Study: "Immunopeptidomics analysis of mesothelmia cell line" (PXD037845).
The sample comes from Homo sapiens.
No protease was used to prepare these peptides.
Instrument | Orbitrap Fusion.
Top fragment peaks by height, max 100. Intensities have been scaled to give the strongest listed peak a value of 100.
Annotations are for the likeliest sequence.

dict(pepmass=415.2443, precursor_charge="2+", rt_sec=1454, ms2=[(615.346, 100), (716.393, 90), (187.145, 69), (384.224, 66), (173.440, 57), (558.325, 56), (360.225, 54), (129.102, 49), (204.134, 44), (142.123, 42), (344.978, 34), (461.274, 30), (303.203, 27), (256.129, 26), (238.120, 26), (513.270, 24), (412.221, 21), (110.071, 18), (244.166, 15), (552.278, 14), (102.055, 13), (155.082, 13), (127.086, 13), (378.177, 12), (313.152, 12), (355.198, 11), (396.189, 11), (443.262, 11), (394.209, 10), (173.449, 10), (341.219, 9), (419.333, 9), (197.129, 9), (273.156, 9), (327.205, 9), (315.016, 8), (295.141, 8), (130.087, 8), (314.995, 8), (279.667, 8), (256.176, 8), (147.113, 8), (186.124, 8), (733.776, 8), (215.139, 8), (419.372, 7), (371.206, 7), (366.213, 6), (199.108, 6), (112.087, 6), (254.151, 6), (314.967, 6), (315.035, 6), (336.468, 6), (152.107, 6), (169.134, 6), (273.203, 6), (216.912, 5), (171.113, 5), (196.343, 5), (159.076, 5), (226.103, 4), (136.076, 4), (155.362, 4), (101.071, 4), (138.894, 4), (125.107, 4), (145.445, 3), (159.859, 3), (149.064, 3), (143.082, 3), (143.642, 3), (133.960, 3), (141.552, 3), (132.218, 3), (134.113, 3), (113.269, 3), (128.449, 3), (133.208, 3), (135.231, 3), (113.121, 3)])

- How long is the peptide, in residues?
  Length: 9 residues.

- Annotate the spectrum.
  int GP-CO at 127.09; y1-H2O at 129.10; y1-NH3 at 130.09; y1 at 147.11; int GP at 155.08; int TG at 159.08; int PT-CO at 171.11; y2-H2O at 186.12; a2 at 187.15; b2-H2O at 197.13; int PT at 199.11; y2 at 204.13; b2 at 215.14; int TGP-H2O at 238.12; a3 at 244.17; b3-H2O at 254.15; int TGP at 256.13; y6++ at 279.67; y3 at 303.20; int GPTG at 313.15; int PTGV at 355.20; y4 at 360.23; int PTGVG at 412.22; y5-H2O at 443.26; y5 at 461.27; y6 at 558.33; y7 at 615.35; y8 at 716.39

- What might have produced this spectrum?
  {"ITGPTGVGK": "very high, 99%"}

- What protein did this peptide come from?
  ATPase family AAA domain-containing protein 5 (ATAD5, Q96QE3), residues 1130 to 1138.

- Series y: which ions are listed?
  y1, y2, y3, y4, y5, y6, y7 and y8.

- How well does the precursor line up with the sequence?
  The m/z calculates to 415.2425, so the error is +4.2 ppm.